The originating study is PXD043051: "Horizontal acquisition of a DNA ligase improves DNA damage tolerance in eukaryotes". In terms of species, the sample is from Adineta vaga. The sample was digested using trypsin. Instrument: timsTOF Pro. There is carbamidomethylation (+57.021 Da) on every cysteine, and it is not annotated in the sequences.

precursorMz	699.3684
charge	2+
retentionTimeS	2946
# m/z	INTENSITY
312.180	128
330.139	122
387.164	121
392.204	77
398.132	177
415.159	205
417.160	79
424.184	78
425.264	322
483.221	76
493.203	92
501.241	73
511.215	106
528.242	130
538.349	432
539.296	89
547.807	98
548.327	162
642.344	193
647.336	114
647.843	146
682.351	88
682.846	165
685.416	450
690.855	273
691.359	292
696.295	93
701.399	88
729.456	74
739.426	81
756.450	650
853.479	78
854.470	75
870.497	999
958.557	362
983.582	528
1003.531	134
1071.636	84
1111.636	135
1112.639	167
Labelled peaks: y2 at 312.180, y3 at 425.264, y4 at 538.349, y5 at 685.416, y6 at 756.450, y7 at 870.497, y8 at 983.582, y9 at 1111.636, y11²⁺ at 642.344, b4 at 415.159, b5 at 528.242, y6-NH3 at 739.426, y7-NH3 at 853.479, y9-NH3²⁺ at 547.807, b4-NH3 at 398.132, b5-NH3 at 511.215, b7-NH3 at 696.295, a4 at 387.164, parent-NH3²⁺ at 690.855, parent-NH3²⁺+i at 691.359, y9+i at 1112.639
Call: NGDQLNAFLLHR, 65%; else NGDQINAFLLHR, 30%
The sequence fits with Ile and with Leu.